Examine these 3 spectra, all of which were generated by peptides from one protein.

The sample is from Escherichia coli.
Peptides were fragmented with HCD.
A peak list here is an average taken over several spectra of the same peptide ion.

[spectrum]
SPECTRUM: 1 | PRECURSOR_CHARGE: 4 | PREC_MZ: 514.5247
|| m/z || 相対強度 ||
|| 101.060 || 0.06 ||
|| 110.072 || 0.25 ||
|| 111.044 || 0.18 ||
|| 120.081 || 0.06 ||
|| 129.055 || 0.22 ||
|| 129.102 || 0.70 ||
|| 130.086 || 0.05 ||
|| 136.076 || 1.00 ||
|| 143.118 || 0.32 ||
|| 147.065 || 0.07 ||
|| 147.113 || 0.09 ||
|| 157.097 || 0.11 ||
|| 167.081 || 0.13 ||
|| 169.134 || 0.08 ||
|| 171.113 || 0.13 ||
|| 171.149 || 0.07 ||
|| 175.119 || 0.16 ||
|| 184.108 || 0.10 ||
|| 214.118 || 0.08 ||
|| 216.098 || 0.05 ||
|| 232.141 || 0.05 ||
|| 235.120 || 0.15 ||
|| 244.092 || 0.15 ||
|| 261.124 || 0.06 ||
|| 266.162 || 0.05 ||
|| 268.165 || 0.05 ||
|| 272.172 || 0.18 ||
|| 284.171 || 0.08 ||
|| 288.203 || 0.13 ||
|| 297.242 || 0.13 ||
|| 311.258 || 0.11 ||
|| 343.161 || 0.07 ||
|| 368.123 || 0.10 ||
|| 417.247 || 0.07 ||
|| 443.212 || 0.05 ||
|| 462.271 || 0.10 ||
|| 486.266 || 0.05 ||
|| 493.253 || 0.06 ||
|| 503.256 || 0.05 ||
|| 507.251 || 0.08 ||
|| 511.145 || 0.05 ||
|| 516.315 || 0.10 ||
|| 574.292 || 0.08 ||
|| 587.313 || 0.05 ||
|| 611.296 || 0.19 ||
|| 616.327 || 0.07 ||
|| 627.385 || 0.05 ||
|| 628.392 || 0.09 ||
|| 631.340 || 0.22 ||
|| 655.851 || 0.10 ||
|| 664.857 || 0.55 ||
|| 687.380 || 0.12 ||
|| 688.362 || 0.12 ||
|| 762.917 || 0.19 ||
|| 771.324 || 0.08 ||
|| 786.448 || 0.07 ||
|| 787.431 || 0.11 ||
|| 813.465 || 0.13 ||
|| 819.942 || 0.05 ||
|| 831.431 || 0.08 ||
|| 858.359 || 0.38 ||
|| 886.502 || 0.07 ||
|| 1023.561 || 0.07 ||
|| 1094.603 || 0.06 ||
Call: GVYPNPVPHAHVVTTTTHK
Match confidence: secure, 99%
Matched peaks: 136.076 is immonium Y, 129.102 is a2, 664.857 is y12++, 110.072 is immonium H, 762.917 is y14++, 235.120 is y4-NH3++, 688.362 is y6, 157.097 is b2, 787.431 is y7, 184.108 is y3-H2O++, 655.851 is y12-H2O++, 147.113 is y1, 284.171 is y2, 1023.561 is y9, 616.327 is y11++, 886.502 is y8, 1094.603 is y10, 261.124 is internal YP, 587.313 is y5, 266.162 is y2-H2O, 819.942 is y15++, 486.266 is y4, 130.086 is y1-NH3, 443.212 is internal PHAH

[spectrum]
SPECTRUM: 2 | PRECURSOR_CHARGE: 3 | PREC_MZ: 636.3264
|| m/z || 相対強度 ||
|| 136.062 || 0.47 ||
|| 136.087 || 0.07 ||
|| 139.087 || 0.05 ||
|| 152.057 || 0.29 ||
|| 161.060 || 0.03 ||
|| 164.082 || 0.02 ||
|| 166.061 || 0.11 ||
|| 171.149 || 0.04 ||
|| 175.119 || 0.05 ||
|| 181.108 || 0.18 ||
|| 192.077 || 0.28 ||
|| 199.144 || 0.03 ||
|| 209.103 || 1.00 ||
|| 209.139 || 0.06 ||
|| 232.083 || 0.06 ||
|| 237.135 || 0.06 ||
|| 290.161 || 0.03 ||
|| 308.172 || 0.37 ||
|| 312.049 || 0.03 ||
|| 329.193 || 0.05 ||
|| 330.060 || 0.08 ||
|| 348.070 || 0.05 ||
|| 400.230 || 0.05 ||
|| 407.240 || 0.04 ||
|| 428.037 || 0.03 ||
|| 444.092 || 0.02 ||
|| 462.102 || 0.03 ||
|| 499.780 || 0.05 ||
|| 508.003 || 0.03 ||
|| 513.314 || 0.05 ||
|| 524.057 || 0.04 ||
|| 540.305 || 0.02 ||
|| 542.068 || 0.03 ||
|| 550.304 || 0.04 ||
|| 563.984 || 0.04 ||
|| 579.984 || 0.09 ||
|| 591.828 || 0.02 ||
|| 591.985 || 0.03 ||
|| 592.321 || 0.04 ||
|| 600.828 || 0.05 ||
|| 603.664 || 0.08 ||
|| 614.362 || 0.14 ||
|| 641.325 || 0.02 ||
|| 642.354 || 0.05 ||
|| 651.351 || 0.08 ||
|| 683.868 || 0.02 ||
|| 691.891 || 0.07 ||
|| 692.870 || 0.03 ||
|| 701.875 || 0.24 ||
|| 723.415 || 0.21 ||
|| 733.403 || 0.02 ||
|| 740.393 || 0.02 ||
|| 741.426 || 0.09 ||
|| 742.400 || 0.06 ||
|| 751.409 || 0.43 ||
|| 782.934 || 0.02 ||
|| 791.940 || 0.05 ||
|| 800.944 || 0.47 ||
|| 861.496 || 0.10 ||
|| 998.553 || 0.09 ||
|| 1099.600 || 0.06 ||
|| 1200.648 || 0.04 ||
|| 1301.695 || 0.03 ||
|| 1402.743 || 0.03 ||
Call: HAH(+79.97)VVTTTTHKTLAGPR
Match confidence: probable, 95%
Matched peaks: 209.103 is b2, 181.108 is a2, 614.362 is y6, 741.426 is y14++, 603.664 is precursor-H3PO4+++, 691.891 is y13++, 400.230 is y4, 642.354 is y12++, 329.193 is y3, 175.119 is y1, 513.314 is y5, 591.828 is y11++

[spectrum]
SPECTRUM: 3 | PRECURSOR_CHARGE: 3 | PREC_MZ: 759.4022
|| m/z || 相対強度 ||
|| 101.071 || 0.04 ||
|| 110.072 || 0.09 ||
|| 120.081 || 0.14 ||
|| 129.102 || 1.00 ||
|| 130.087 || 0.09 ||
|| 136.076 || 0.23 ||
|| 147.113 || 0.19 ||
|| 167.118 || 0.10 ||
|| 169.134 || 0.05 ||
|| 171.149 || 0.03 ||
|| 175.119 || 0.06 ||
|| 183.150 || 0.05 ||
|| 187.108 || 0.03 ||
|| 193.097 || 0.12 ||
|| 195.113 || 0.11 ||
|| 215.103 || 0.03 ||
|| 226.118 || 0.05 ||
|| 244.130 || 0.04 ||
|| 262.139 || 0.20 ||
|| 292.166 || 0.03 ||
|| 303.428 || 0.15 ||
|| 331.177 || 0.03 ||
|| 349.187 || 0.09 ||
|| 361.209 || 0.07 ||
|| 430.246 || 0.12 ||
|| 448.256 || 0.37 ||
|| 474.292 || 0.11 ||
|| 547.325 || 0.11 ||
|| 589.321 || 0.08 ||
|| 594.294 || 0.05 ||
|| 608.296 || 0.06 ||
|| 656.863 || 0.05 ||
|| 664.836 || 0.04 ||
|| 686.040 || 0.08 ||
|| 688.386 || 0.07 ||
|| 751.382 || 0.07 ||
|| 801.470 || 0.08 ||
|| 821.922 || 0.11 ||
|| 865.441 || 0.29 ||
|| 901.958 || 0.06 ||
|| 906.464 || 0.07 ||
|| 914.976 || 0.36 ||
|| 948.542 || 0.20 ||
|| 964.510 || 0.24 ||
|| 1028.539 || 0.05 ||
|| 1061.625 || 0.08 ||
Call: GYKVVSGGTDNHLFLVDLVDK
Match confidence: secure, 99%
Matched peaks: 129.102 is y1-H2O, 448.256 is b4, 914.976 is y17++, 865.441 is y16++, 136.076 is immonium Y, 262.139 is y2, 948.542 is y8, 147.113 is y1, 120.081 is immonium F, 430.246 is b4-H2O, 193.097 is a2, 474.292 is y4, 547.325 is b5, 821.922 is y15++, 110.072 is immonium H, 130.087 is y1-NH3, 349.187 is b3, 589.321 is y5, 1061.625 is y9, 801.470 is y7, 686.040 is y19+++, 906.464 is y17-NH3++, 361.209 is y3, 688.386 is y6, 608.296 is b12++, 901.958 is b17++, 656.863 is y11++, 664.836 is b13++, 244.130 is y2-H2O, 331.177 is b3-H2O, 215.103 is internal VD, 187.108 is internal VS, 292.166 is internal YK

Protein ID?
Serine hydroxymethyltransferase (glyA, P0A825).

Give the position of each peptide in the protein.
GVYPNPVPHAHVVTTTTHK (211-229), HAHVVTTTTHKTLAGPR (219-235), GYKVVSGGTDNHLFLVDLVDK (306-326).

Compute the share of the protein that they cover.
They account for 46 of the protein's 417 residues (11%).